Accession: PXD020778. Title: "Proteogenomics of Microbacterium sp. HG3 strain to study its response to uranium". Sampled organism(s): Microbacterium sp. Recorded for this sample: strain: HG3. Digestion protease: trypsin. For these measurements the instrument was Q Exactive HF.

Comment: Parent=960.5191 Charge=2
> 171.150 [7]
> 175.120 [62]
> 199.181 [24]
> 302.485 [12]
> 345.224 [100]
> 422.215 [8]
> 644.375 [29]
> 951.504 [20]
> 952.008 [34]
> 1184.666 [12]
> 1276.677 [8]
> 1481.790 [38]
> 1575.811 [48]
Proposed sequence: QPGRPAEAAGLVEALDAVR (very likely, 90%)
Modifications: none
Chemical formula: C82H138N26O27
Theoretical neutral mass: 1919.0225 Da
Bonds covered: 5 of 18
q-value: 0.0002
Source protein: Phenylalanine--tRNA ligase beta subunit (pheT, A0AAJ5VDG8)
Precursor neutral mass: 1919.024 Da
Peak labels:
* 175.120 = y_1+
* 345.224 = y_3+
* 644.375 = y_6+
* 1184.666 = y_12+
* 1481.790 = y_15+
* 1276.677 = b_13+
* 1575.811 = b_16+
* 422.215 = b_4-NH3+
* 951.504 = precursor-H2O++
* 952.008 = precursor-NH3++